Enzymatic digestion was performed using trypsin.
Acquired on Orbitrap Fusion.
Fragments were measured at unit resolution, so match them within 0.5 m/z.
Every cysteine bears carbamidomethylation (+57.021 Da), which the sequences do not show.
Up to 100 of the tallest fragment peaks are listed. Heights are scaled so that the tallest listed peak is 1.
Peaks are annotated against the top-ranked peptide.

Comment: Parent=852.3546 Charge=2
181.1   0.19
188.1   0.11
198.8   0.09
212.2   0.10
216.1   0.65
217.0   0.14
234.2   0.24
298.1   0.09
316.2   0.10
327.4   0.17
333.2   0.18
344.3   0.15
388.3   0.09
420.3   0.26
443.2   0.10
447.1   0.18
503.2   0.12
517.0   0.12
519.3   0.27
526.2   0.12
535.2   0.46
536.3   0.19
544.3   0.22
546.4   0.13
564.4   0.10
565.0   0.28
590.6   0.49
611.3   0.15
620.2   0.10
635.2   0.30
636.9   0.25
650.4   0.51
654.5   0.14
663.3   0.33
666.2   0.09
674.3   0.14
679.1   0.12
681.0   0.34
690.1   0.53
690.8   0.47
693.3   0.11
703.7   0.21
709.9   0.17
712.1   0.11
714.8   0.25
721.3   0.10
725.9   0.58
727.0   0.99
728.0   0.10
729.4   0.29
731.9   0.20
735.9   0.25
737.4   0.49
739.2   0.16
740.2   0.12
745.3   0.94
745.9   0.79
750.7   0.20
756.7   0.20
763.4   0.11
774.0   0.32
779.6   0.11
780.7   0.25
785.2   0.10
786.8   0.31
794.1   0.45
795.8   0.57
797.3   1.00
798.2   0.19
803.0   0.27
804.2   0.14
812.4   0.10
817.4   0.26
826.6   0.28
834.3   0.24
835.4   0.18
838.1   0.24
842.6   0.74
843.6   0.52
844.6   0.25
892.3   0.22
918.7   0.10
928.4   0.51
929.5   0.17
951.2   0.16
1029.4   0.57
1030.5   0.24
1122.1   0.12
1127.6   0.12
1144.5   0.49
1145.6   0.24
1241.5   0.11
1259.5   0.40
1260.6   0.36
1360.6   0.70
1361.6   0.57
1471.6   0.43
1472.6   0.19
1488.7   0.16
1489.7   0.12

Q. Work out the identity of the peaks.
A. 234.2 y(2) +SK, 333.2 y(3) +V, 420.3 y(4) +S, 535.2 y(5) +D, 650.4 y(6) +D, 797.3 y(7) +F, 928.4 y(8) +M, 1029.4 y(9) +T, 1144.5 y(10) +D, 1259.5 y(11) +D, 1360.6 y(12) +T, 681.0 y(12)^2, 1488.7 y(13) +Q, 745.3 y(13)^2, 216.1 b(2) +SQ, 344.3 b(3) +Q, 1241.5 y(11)-H2O, 188.1 a(2), 316.2 a(3) or y(3)-NH3, 536.3 y(5) iso1, 798.2 y(7) iso1, 929.5 y(8) iso1, 1030.5 y(9) iso1, 1145.6 y(10) iso1, 1260.6 y(11) iso1, 1361.6 y(12) iso1, 1489.7 y(13) iso1

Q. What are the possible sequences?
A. SQQTDDTMFDDSVSK - 99%

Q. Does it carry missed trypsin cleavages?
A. No missed sites.